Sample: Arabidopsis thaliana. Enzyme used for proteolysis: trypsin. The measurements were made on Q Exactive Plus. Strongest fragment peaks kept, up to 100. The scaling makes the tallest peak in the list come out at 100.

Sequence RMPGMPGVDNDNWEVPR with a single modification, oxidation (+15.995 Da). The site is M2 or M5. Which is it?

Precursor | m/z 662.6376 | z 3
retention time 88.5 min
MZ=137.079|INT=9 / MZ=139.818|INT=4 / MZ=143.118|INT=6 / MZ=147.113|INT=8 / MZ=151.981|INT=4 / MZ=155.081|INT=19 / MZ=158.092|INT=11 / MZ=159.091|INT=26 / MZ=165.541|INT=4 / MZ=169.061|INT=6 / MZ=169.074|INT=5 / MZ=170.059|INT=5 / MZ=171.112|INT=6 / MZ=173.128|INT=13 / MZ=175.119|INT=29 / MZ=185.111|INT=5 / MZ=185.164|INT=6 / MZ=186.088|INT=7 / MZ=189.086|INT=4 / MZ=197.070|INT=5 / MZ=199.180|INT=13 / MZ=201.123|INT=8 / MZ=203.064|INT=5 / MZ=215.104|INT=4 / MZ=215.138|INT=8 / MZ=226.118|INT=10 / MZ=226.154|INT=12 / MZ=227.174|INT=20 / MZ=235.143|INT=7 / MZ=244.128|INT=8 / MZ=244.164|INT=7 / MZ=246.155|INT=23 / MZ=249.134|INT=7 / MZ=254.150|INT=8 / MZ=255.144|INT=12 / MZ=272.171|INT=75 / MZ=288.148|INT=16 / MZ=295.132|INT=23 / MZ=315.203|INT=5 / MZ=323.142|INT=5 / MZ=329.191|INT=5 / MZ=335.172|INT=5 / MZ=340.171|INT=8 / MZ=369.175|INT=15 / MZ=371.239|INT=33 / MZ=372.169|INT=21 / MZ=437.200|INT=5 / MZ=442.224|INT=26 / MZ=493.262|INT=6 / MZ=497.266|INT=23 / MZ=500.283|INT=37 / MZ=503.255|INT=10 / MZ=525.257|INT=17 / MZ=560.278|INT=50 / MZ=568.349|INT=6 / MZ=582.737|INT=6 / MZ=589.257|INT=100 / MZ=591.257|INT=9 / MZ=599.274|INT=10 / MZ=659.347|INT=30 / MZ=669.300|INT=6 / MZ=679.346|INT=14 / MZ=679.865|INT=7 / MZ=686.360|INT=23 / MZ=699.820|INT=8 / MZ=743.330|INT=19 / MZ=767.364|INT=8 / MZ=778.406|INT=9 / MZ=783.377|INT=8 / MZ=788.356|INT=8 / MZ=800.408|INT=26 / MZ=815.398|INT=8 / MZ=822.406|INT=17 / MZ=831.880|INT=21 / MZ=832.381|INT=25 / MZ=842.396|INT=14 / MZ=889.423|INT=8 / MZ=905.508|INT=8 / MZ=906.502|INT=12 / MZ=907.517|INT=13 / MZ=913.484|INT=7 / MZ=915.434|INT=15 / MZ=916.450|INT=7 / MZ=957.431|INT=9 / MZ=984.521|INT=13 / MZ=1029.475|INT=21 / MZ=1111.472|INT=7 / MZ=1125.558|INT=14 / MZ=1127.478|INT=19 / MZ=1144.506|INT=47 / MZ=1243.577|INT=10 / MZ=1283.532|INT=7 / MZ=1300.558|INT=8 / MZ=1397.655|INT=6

Site = M5; peptide = RMPGM[+15.9949]PGVDNDNWEVPR. Looking at b2+ at 288.148 and b4+ at 442.224, the match is with M5, not with M2.

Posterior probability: 0.98
Peak identities:
155.081 internal PG
158.092 y1-NH3+
159.091 immonium W
175.119 y1+
215.104 internal VD
254.150 internal PGV
255.144 y2-NH3+
272.171 y2+
288.148 b2+
295.132 b5++
335.172 y5-NH3++
369.175 internal PGVD
371.239 y3+
372.169 b7++
442.224 b4+
500.283 y4+
525.257 b5-CH4SO+
589.257 b5+
686.360 y5+
743.330 b7+
778.406 b8-CH4SO+
783.377 y6-NH3+
800.408 y6+
842.396 b8+
915.434 y7+
957.431 b9+
1029.475 y8+
1127.478 y9-NH3+
1144.506 y9+
1243.577 y10+
1283.532 b12-NH3+
1300.558 b12+
1397.655 y12+